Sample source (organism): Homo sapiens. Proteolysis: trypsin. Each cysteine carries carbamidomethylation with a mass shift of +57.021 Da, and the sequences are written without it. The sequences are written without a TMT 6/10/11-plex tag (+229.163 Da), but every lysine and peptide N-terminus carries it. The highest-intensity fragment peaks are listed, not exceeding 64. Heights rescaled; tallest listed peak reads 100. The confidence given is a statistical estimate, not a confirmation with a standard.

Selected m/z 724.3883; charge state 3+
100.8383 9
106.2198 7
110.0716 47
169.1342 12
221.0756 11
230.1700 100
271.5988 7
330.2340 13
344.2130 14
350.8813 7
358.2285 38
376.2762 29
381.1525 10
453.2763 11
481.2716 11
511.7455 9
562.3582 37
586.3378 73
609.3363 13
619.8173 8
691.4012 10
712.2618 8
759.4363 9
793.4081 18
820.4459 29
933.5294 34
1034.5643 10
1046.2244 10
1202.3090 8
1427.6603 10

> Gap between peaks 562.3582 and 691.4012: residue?
A residue mass of 129.0426, that of glutamate (E), matches the observed gap of 129.0430.

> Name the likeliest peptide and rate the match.
QLDEREHTIEEWK
ID confidence: 0.99

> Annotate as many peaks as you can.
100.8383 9 unassigned
106.2198 7 unassigned
110.0716 47 H immonium
169.1342 12 unassigned
221.0756 11 unassigned
230.1700 100 intact tag
271.5988 7 unassigned
330.2340 13 a1
344.2130 14 unassigned
350.8813 7 unassigned
358.2285 38 b1
376.2762 29 y1
381.1525 10 unassigned
453.2763 11 unassigned
481.2716 11 unassigned
511.7455 9 unassigned
562.3582 37 y2
586.3378 73 b3
609.3363 13 unassigned
619.8173 8 b8++
691.4012 10 y3
712.2618 8 unassigned
759.4363 9 unassigned
793.4081 18 y10++
820.4459 29 y4
933.5294 34 y5
1034.5643 10 y6
1046.2244 10 unassigned
1202.3090 8 unassigned
1427.6603 10 unassigned

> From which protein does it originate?
Mitogen-activated protein kinase 8 (MAPK8, P45983), residues 341 to 353; the same sequence is also encoded elsewhere (other genes: 1).